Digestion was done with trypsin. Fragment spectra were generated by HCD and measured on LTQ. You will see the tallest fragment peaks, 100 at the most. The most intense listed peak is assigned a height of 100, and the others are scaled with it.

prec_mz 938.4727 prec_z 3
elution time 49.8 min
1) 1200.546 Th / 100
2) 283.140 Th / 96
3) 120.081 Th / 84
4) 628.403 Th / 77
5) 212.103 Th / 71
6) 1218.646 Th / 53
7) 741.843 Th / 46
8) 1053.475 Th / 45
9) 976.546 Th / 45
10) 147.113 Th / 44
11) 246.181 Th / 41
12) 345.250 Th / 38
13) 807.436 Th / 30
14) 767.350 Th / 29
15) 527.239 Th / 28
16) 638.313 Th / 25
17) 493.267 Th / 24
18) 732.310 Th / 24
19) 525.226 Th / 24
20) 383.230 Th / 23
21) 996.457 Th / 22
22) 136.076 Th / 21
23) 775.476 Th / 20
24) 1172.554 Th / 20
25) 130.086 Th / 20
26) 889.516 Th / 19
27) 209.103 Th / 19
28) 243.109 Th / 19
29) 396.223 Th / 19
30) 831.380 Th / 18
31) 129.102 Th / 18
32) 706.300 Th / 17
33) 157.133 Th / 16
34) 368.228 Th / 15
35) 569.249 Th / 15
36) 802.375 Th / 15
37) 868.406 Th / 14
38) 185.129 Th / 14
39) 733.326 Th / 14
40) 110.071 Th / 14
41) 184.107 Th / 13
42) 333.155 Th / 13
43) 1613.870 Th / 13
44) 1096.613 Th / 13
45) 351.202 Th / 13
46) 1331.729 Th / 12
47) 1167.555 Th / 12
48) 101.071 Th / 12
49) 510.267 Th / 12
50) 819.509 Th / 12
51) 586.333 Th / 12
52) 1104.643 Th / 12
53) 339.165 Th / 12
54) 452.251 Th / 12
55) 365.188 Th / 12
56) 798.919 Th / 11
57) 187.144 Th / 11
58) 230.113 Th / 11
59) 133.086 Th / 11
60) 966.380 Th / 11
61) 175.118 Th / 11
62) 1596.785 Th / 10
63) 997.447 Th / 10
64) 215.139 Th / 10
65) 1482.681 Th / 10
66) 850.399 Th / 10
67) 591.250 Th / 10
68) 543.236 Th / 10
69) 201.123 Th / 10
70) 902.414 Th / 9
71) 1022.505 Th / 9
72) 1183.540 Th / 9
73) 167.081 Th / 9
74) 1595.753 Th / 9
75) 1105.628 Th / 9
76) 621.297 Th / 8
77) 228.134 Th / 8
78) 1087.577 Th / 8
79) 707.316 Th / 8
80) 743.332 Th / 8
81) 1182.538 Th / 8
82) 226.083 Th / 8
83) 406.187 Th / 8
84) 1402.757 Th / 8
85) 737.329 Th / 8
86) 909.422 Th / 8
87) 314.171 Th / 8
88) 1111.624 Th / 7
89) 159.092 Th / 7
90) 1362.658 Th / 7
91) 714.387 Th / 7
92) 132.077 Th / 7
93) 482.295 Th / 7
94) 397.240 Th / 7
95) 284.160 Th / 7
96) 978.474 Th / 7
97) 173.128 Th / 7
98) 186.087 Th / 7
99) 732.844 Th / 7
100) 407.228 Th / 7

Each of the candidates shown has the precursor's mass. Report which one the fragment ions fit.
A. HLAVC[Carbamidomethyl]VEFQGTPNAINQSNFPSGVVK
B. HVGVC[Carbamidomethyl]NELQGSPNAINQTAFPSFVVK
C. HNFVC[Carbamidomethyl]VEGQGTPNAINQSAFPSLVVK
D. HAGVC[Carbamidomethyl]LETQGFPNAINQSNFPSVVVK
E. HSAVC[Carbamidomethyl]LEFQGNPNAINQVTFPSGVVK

D: HAGVC[Carbamidomethyl]LETQGFPNAINQSNFPSVVVK.

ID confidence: almost certain, 99%
What each peak is:
ion	m/z
y1 +K	147.113
y2 +V	246.181
y3 +V	345.250
y3^2	173.128
y6 +PSV	628.403
y7 +F	775.476
y8 +N	889.516
y9 +S	976.546
y11 +NQ	1218.646
y12 +I	1331.729
y13 +A	1402.757
y15 +PN	1613.870
y15^2	807.436
b2 +HA	209.103
b5 +GVC[Carbamidomethyl]	525.226
b6 +L	638.313
b7 +E	767.350
b8 +T	868.406
b9 +Q	996.457
b10 +G	1053.475
b10^2	527.239
b11 +F	1200.546
b14 +PNA	1482.681
b14^2	741.843
b15 +I	1595.753
y1-H2O	129.102
y1-NH3	130.086
y10-NH3	1087.577
y15-NH3^2	798.919
b11-H2O	1182.538
b14-H2O^2	732.844
b14-NH3^2	733.326
a11	1172.554
int PN-CO	184.107
int QG	186.087
int PN	212.103
int IN	228.134
int TQ	230.113
int NQ	243.109
int PNA	283.140
int PSV	284.160
int QGF	333.155
int PSVV	383.230
int PNAI	396.223
int PSVVV	482.295
int PNAIN	510.267
imm(Q)	101.071
imm(H)	110.071
imm(F)	120.081
b11-H2O M+1	1183.540
Further peaks fit a co-eluting peptide: AIEYDNFIEC[Carbamidomethyl]C[Carbamidomethyl]LTVK, charge 2, m/z 937.94; its peaks: b2 185.129, b3 314.171, b6 706.300, y7 909.422, y8 1022.505